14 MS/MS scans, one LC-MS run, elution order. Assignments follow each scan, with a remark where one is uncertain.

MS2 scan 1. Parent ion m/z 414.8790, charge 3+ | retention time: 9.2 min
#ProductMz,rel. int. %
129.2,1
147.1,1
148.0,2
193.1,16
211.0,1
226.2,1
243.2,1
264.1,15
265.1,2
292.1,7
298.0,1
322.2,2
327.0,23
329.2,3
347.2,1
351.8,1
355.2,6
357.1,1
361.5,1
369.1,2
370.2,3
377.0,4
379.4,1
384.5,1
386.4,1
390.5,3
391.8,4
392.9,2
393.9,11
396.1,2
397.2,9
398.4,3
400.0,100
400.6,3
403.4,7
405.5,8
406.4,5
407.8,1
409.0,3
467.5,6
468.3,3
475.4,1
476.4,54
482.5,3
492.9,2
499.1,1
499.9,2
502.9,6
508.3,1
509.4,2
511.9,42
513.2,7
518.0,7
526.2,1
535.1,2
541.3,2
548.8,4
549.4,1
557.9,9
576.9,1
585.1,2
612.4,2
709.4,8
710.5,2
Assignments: y6 = 612.4 | y7 +P = 709.4 | y9^2 +NK = 476.4 | y10^2 +A = 511.9 | b2 +[Carbamidomethyl]-YA = 292.1 | b9^2 = 513.2 | b10^2 +A = 548.8 | a1 = 193.1 | a2 = 264.1 | y7 M+1 = 710.5
Peptide: [Carbamidomethyl]-YANKPAEGHAK, probability 85%
Theoretical neutral mass: 1241.6153 Da
Residues whose order the peaks leave open: N3-K4, A6-H9

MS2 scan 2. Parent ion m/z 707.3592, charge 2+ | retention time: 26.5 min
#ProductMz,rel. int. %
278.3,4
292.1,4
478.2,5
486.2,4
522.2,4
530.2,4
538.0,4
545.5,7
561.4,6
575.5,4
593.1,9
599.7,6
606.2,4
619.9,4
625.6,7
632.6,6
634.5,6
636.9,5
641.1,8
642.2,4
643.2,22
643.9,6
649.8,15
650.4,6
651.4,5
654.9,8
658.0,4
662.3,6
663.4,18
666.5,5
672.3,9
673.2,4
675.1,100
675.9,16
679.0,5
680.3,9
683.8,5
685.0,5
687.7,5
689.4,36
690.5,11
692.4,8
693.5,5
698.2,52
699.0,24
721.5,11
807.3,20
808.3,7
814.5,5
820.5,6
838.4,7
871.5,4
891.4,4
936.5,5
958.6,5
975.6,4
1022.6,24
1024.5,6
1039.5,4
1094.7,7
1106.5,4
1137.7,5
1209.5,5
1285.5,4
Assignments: y4 = 522.2 | y5 +A = 593.1 | y6 +V = 692.4 | y7 +D = 807.3 | y9 +SK = 1022.6 | y11^2 +YV = 643.2 | b3 +GAY = 292.1 | b5 +VS = 478.2 | b6 +K = 606.2 | b7 +D = 721.5 | b8 +V = 820.5 | b9 +A = 891.4 | b11 +M[Oxidation]V = 1137.7 | prec-H2O^2 = 698.2 | y6 M+1 = 693.5 | y7 M+1 = 808.3
Peptide: GAYVSKDVAM[Oxidation]VEK at M+1, probability 99%
Theoretical neutral mass: 1411.7017 Da
Residues whose order the peaks leave open: G1-A2, M10-V11, E12-K13

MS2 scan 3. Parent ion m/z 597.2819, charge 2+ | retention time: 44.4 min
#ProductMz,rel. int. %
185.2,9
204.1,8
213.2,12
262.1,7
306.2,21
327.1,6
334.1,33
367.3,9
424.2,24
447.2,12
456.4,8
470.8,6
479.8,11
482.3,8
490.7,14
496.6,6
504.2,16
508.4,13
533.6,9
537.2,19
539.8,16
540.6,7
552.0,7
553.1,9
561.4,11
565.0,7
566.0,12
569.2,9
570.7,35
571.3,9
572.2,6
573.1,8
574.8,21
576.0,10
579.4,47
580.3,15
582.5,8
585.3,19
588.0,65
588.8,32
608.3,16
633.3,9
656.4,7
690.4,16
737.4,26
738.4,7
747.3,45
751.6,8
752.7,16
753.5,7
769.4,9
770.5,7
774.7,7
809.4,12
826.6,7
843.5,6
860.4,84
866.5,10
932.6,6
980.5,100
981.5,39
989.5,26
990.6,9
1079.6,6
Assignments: y2 +SR = 262.1 | y4 +NQ = 504.2 | y5 +E = 633.3 | y6 +N = 747.3 | y7 +L = 860.4 | y8 +E = 989.5 | b2 +[Carbamidomethyl]-FE = 334.1 | b3 +L = 447.2 | b5 +NE = 690.4 | b7 +NQ = 932.6 | y7-NH3 = 843.5 | a2 = 306.2 | prec-H2O^2 = 588.0 | y8 M+1 = 990.6
Peptide: [Carbamidomethyl]-FELNENQSR, probability 85%
Theoretical neutral mass: 1192.5473 Da
Residues whose order the peaks leave open: N6-Q7, S8-R9

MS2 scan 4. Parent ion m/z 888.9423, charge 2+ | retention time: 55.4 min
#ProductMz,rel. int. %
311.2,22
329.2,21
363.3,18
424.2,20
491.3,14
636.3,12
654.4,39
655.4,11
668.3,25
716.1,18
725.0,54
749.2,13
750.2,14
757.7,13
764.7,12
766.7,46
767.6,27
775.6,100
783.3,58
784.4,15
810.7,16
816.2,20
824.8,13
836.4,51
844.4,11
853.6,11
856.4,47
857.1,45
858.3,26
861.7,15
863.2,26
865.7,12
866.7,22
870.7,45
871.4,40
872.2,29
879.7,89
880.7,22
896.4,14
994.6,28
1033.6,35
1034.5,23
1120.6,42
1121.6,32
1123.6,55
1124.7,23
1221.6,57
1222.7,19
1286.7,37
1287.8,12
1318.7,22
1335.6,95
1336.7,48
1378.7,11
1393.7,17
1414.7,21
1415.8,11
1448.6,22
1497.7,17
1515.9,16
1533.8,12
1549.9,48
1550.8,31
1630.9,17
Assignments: y3 +TDK = 363.3 | y4 +Q = 491.3 | y5 +Y = 654.4 | y6 +E = 783.3 | y7 +I = 896.4 | y8 +H = 1033.6 | y9 +S = 1120.6 | y10 +T = 1221.6 | y11 +N = 1335.6 | y11^2 = 668.3 | y12 +I = 1448.6 | y12^2 = 725.0 | y13 +T = 1549.9 | y13^2 = 775.6 | b3 +[Carbamidomethyl]-GIT = 329.2 | b9 = 994.6 | b10 +E = 1123.6 | b11 +Y = 1286.7 | b12 +Q = 1414.7 | b13 +T = 1515.9 | b14 +D = 1630.9 | b14^2 = 816.2 | y5-H2O = 636.3 | y11-NH3 = 1318.7 | b3-H2O = 311.2 | b4-H2O = 424.2 | prec-H2O^2 = 879.7 | y5 M+1 = 655.4 | y6 M+1 = 784.4 | y8 M+1 = 1034.5 | y9 M+1 = 1121.6 | b10 M+1 = 1124.7 | y10 M+1 = 1222.7 | b11 M+1 = 1287.8 | y11 M+1 = 1336.7 | b12 M+1 = 1415.8 | y13 M+1 = 1550.8
Peptide: [Carbamidomethyl]-GITINTSHIEYQTDK, probability 70%

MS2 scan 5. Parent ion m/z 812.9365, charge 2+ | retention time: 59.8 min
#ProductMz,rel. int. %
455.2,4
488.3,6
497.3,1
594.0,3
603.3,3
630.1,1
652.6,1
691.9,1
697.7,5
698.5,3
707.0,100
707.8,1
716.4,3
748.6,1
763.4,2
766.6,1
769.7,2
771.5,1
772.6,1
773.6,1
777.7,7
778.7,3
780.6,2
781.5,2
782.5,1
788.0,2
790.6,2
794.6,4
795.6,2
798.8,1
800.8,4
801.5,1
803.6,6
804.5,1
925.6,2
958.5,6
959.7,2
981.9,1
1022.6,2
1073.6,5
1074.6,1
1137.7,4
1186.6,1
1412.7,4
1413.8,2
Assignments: y5 = 488.3 | y6 +D = 603.3 | y7 +L = 716.4 | y9 +GK[Carbamidomethyl] = 958.5 | y10 +D = 1073.6 | y11^2 +I = 594.0 | y13 +PE = 1412.7 | y13^2 = 707.0 | b9 = 1022.6 | b10 +D = 1137.7 | y9 M+1 = 959.7 | y10 M+1 = 1074.6 | y13 M+1 = 1413.8
Peptide: VIPEIDGK[Carbamidomethyl]LDGGAQR, probability 65%; else VIPEID[Carbamidomethyl]GKLDGGAQR, probability 5%
The doubt is over which residue is modified.

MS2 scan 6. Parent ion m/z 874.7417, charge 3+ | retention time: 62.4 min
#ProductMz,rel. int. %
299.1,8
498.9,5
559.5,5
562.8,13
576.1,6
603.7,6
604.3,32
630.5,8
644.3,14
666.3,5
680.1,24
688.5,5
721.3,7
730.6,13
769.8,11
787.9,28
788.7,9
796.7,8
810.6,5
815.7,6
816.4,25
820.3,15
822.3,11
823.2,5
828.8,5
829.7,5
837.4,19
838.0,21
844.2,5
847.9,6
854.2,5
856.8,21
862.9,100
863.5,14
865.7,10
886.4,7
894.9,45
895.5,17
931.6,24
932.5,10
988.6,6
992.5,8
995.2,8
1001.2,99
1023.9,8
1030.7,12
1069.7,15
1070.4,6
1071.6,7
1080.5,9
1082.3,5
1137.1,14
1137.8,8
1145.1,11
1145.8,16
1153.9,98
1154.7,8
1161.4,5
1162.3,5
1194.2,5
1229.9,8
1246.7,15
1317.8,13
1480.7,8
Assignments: y5 = 559.5 | y6 +A = 630.5 | y7 +W = 816.4 | y8 +D = 931.6 | y9 +V = 1030.7 | y11 +TD = 1246.7 | y12 +A = 1317.8 | y13 +Y = 1480.7 | y18^2 = 1001.2 | y19^2 +H = 1069.7 | y21^2 +PA = 1153.9 | y21^3 = 769.8 | b5-H2O = 604.3 | b11-H2O^2 = 644.3 | b12-H2O^2 = 680.1 | b13-H2O^2 = 730.6 | b14-H2O^2 = 787.9 | b19-H2O^2 = 1080.5 | b20-H2O^2 = 1137.1 | b21-H2O^2 = 1194.2 | y8 M+1 = 932.5
Peptide: W[Oxidation]NPAHPGTHQYATDVDWANINAK, probability 70%; else WNP[Oxidation]AHPGTHQYATDVDWANINAK, probability 5%
The doubt is over which residue is modified.

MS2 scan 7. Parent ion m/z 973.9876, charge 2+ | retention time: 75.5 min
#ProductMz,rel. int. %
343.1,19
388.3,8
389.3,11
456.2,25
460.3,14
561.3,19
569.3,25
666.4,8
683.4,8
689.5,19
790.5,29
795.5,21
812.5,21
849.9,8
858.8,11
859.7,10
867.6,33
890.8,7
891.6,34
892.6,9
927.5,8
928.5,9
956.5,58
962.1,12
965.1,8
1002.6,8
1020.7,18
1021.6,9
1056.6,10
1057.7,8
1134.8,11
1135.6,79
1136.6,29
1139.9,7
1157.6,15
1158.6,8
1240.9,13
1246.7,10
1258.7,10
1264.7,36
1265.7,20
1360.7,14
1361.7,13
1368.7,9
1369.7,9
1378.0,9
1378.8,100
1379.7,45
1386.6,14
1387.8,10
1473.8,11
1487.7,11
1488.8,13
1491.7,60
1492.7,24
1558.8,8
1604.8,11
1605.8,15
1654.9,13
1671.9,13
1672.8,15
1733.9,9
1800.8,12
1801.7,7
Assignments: y3 +LQ[Deamidated]K = 389.3 | y4 +A = 460.3 | y5 +T = 561.3 | y6 +Q = 689.5 | y7 +T = 790.5 | y8 +T = 891.6 | y9 +E = 1020.7 | y10 +D = 1135.6 | y11 +E = 1264.7 | y12 +N = 1378.8 | y13 +L = 1491.7 | y14 +I = 1604.8 | y15 +E = 1733.9 | y15^2 = 867.6 | b3 +NVE = 343.1 | b4 +I = 456.2 | b5 +L = 569.3 | b6 +N = 683.4 | b7 +E = 812.5 | b8 +D = 927.5 | b9 +E = 1056.6 | b10 +T = 1157.6 | b11 +T = 1258.7 | b12 +Q = 1386.6 | b13 +T = 1487.7 | b14 +A = 1558.8 | b15 +L = 1671.9 | b16 +Q[Deamidated] = 1800.8 | y9-H2O = 1002.6 | y11-H2O = 1246.7 | y12-H2O = 1360.7 | y13-H2O = 1473.8 | b6-NH3 = 666.4 | b7-NH3 = 795.5 | b12-H2O = 1368.7 | b12-NH3 = 1369.7 | b15-NH3 = 1654.9 | prec-H2O^2 = 965.1 | y8 M+1 = 892.6 | y9 M+1 = 1021.6 | b9 M+1 = 1057.7 | y10 M+1 = 1136.6 | b10 M+1 = 1158.6 | y11 M+1 = 1265.7 | y12-H2O M+1 = 1361.7 | y12 M+1 = 1379.7 | y13 M+1 = 1492.7 | b15 M+1 = 1672.8 | b16 M+1 = 1801.7
Peptide: NVEILNEDETTQTALQ[Deamidated]K, probability 85%
Theoretical neutral mass: 1945.9480 Da
Residues whose order the peaks leave open: N1-V2

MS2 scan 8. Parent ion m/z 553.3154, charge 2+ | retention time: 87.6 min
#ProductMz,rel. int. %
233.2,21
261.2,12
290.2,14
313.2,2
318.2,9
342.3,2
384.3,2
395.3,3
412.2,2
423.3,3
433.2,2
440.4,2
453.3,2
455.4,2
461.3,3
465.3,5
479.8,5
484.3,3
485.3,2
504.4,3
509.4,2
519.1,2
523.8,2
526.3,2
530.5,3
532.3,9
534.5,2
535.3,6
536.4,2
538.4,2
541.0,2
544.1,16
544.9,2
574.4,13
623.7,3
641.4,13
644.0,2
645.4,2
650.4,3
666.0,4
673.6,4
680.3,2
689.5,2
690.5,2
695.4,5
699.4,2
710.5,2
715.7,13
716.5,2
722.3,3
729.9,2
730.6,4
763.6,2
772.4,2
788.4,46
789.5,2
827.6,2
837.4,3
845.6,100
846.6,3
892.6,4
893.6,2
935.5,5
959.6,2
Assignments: y4 = 461.3 | y5 +L = 574.4 | y6 +V = 673.6 | y7 +G = 730.6 | y8 +N[Deamidated] = 845.6 | y8^2 = 423.3 | y9^2 +I = 479.8 | b2 +FI = 261.2 | b5 +N[Deamidated]GV = 532.3 | a2 = 233.2 | prec-H2O^2 = 544.1
Peptide: FIN[Deamidated]GVLSNIK, probability 99%
Theoretical neutral mass: 1104.6179 Da
Residues whose order the peaks leave open: S7-K10

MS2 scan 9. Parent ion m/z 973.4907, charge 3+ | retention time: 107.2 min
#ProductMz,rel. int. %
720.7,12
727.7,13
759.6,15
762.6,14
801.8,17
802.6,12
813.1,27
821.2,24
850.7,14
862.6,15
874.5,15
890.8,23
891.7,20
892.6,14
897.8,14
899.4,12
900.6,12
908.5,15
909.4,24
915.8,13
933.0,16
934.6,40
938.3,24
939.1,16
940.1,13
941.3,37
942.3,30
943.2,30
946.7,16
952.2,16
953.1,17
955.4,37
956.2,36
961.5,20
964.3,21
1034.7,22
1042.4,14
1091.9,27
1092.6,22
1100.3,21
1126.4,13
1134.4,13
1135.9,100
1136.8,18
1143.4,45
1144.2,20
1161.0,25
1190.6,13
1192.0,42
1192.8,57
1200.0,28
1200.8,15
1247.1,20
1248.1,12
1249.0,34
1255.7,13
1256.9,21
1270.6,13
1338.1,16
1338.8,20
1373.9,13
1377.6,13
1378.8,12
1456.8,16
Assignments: nothing assigned
Peptide: unknown

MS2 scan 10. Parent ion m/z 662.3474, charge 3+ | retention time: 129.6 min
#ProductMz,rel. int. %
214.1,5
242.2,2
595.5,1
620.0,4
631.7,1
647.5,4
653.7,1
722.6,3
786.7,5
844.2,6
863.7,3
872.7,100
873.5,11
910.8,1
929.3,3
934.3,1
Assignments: y12^2 = 722.6 | y13^2 +Q = 786.7 | y14^2 +D = 844.2 | y15^2 +G = 872.7 | y16^2 +I = 929.3 | y16^3 = 620.0 | b2 +[Carbamidomethyl]-AI = 242.2 | y15-H2O^2 = 863.7 | a2 = 214.1
Peptide: [Carbamidomethyl]-AIGDQLTC[Carbamidomethyl]IFVDHGLLR, probability 35%

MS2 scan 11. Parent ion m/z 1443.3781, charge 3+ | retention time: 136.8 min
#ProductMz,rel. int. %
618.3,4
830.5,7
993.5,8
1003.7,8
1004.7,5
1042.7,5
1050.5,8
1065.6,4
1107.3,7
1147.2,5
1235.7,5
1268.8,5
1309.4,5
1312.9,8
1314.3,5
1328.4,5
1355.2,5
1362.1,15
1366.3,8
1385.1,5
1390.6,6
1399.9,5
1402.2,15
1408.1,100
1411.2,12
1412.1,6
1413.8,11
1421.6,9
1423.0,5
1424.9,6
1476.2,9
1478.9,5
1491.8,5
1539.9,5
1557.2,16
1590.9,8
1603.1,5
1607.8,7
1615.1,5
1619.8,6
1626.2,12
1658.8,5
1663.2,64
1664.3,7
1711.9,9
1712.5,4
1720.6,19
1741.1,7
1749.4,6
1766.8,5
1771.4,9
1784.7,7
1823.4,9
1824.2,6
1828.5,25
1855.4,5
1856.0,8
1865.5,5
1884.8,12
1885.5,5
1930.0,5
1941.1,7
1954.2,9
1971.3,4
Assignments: y8 = 830.5 | y9 +Y = 993.5 | y11 +KN = 1235.7 | y13 +NE = 1478.9 | y14 +E = 1607.8 | y18^2 = 1050.5 | y23^2 = 1355.2 | y25^2 +IQ = 1476.2 | y26^2 +Y = 1557.2 | y27^2 +D = 1615.1 | y28^2 +P = 1663.2 | y29^2 +D = 1720.6 | y31^2 +SK = 1828.5 | y32^2 +L = 1884.8 | y35^3 +TTL = 1362.1 | b9 = 1003.7 | b13 = 1491.8 | b14 +Q = 1619.8 | b31^2 = 1856.0 | y29-H2O^2 = 1711.9 | b15-H2O = 1658.8 | b9 M+1 = 1004.7
Peptide: IMTTLLSKDPDYIQGYLYLQ[Deamidated]SLYENEKNYPDAIETGK, probability 75%; else IMTTLLSKDPDYIQGYLYLQSLYEN[Deamidated]EKNYPDAIETGK, probability 10%
The doubt is over which residue is modified.

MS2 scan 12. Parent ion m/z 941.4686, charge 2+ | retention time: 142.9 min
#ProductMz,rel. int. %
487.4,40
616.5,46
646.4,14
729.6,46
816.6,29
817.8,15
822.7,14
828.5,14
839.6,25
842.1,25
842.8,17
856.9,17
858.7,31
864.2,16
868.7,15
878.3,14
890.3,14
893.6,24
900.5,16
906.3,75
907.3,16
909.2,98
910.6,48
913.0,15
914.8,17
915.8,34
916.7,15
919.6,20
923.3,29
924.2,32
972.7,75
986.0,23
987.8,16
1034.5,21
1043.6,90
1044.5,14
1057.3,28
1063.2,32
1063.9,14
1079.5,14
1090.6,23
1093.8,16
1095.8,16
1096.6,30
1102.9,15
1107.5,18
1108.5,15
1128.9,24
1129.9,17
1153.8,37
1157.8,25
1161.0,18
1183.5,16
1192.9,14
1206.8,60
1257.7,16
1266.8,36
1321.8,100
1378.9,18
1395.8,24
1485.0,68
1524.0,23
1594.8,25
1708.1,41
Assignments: y4 = 487.4 | y5 +E = 616.5 | y6 +L = 729.6 | y7 +Q[Deamidated] = 858.7 | y8 +N = 972.7 | y9 +A = 1043.6 | y10 +Y = 1206.8 | y11 +D = 1321.8 | y12 +Y = 1485.0 | y14^2 +NL = 856.9 | y15^2 +V = 906.3 | b7 = 839.6 | b8 +A = 910.6 | b10 +NQ[Deamidated] = 1153.8 | b11 +L = 1266.8 | b12 +E = 1395.8 | b13 +Q = 1524.0 | b14 +A = 1594.8 | b15 +L = 1708.1 | b8-NH3 = 893.6 | b12-NH3 = 1378.9 | y9 M+1 = 1044.5
Peptide: AVNLYDYANQ[Deamidated]LEQALR, probability 85%; else AVNLYDYAN[Deamidated]QLEQALR, probability 15%
The doubt is over which residue is modified.
Theoretical neutral mass: 1880.9268 Da
Residues whose order the peaks leave open: N3-L4

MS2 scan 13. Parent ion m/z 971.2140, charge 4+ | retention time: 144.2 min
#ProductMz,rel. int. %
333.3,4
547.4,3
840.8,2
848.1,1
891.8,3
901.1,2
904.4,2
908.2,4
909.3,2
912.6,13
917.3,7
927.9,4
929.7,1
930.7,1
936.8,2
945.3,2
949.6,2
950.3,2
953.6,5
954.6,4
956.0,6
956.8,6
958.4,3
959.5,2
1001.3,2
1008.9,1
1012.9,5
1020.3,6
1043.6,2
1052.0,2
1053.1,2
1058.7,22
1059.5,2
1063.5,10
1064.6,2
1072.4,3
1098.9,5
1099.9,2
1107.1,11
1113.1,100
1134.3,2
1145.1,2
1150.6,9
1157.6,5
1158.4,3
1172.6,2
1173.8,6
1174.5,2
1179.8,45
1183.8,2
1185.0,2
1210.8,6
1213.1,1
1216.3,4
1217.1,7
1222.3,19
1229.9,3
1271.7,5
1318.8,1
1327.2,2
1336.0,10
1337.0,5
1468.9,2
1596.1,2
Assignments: y16^2 = 956.0 | y17^2 +I = 1012.9 | y18^2 +T = 1063.5 | y21^2 +DFA = 1229.9 | y29^3 = 1150.6 | y31^3 +QS = 1222.3 | b5 = 547.4
Peptide: AFQSLYN[Deamidated]GHYNQDFATIESTYELSQEELDKIVK, probability 15%; else AFQSLYNGHYNQDFATIESTYELSQ[Deamidated]EELDKIVK, probability 10%
The doubt is over which residue is modified.

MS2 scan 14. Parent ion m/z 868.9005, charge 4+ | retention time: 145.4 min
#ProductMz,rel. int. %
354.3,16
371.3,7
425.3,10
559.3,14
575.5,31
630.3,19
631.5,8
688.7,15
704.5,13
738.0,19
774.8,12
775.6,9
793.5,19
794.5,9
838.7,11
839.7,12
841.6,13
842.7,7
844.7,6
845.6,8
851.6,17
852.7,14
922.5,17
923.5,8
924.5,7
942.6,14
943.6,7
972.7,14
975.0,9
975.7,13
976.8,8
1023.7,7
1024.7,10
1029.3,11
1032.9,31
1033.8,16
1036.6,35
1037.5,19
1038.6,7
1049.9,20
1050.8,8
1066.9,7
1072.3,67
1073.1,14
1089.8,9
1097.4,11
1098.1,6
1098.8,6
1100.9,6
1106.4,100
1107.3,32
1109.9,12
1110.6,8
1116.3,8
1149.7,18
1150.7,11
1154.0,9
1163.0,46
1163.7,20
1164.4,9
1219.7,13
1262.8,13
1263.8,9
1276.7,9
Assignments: y5 = 704.5 | y6 +H = 841.6 | y7 +T = 942.6 | y8 +F = 1089.8 | y14^2 = 838.7 | y16^2 +C[Carbamidomethyl]L = 975.0 | y17^2 +D = 1032.9 | y18^2 +F = 1106.4 | y18^3 = 738.0 | y19^2 +L = 1163.0 | b5 = 559.3 | b6 +A = 630.3 | b7 +Y = 793.5 | b8 +E = 922.5 | b9 +N = 1036.6 | b10 +L = 1149.7 | b10^2 = 575.5 | b11 +L = 1262.8 | b18^2 = 1049.9 | y17-H2O^2 = 1023.7 | y11^2 or y17^3 = 688.7 | b6 M+1 = 631.5 | b7 M+1 = 794.5 | y6 M+1 = 842.7 | b8 M+1 = 923.5 | y7 M+1 = 943.6 | b9 M+1 = 1037.5 | b10 M+1 = 1150.7 | b11 M+1 = 1263.8
Peptide: M[Oxidation]NTVD[Dehydrated]AYENLLFDC[Carbamidomethyl]LKGDATNFTHWEELK, probability 40%; else M[Oxidation]NT[Dehydrated]VDAYENLLFDC[Carbamidomethyl]LKGDATNFTHWEELK, probability 40%; else M[Oxidation]NTVDAYE[Dehydrated]NLLFDC[Carbamidomethyl]LKGDATNFTHWEELK, probability 5%
The doubt is over which residue is modified.

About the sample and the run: The sample was sourced from Staphylococcus aureus subsp. aureus str. Newman. Recorded for this sample: strain: Newman; material: cells; medium: chemically defined medium without methionine; treatment: methionine addition after methionine deprivation; dose: 10 mM methionine; time: 60 min after methionine addition; method: Orbitrap Elite, label-free. Protease used: trypsin. Fragmentation = CID. Fragment masses are of low resolution, good to about 0.5 m/z.